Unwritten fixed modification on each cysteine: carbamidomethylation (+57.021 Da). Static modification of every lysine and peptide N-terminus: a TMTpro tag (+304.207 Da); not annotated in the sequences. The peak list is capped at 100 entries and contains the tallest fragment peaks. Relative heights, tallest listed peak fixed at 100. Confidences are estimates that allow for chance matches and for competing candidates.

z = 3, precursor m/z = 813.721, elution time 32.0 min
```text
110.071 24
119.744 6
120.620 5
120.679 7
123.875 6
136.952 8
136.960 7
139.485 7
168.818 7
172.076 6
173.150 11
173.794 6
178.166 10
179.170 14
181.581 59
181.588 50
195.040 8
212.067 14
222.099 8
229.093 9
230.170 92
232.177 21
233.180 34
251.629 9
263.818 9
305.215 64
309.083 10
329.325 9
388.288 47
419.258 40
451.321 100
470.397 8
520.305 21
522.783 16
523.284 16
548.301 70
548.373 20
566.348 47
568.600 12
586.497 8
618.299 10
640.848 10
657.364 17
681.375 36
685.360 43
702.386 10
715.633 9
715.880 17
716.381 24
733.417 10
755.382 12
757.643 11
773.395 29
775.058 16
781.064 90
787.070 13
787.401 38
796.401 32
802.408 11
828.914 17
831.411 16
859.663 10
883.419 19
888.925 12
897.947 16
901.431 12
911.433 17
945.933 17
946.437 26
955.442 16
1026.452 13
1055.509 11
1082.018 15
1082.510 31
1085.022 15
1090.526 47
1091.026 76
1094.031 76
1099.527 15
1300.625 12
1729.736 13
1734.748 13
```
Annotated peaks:
451.321 → y1 +K
566.348 → y2 +D
681.375 → y3 +D
796.401 → y4 +D
911.433 → y5 +D
1026.452 → y6 +D
946.437 → y10^2
419.258 → b1 +N
548.301 → b2 +E
685.360 → b3 +H
828.914 → y9-H3PO4^2
883.419 → b5-H3PO4
715.880 → b7-H3PO4^2
773.395 → b8-H3PO4^2
945.933 → b11-H3PO4^2
520.305 → a2
657.364 → a3
781.064 → parent-H3PO4^3
110.071 → imm. H
305.215 → cleaved tag
716.381 → b7-H3PO4^2 M+1
Sequence: NEHS[Phospho]EKDDDDDK - firm
Modifications: phosphorylation on S4; Chemical formula: C79[13C]21H159N20[15N]6O41P; Matched intensity: 41%; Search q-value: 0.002; Organism: Plasmodium falciparum; Residues whose order the peaks leave open: S4-K6

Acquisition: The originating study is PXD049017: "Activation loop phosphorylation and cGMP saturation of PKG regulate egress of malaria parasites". This one is from Plasmodium falciparum 3D7. Recorded for this sample: strain: 3D7; material: schizonts; treatment: compound 2 for 2 h then washout for 15 min; extract: phosphopeptides (SMOAC TiO2 and Fe-NTA), high pH reversed-phase fraction; tmt mix: PKG-GFP control, pkg T695A and pkg T695E lines (rapamycin treated), 3 biological x 2 technical replicates; fraction: 4. The protease here was trypsin. Fragmentation by HCD; spectra measured on Orbitrap Eclipse.